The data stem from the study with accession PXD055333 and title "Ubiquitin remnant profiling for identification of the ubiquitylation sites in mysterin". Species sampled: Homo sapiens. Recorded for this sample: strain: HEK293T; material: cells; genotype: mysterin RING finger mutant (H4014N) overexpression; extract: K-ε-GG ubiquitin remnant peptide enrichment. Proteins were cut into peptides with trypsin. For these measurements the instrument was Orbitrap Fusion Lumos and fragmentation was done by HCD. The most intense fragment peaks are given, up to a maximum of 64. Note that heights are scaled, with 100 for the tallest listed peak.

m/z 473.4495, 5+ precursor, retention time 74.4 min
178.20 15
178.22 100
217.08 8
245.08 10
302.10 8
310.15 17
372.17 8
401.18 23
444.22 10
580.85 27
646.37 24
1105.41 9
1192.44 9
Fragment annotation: 580.85 y9 2+, 646.37 y10 2+, 401.18 b3
Putative peptide: VWDAVSGDELMTLAHK[+114.0429]HIVK
P(correct): 40%
Competing matches: VWDAVSGDELMTLAHKHIVK[+114.0429] - 15%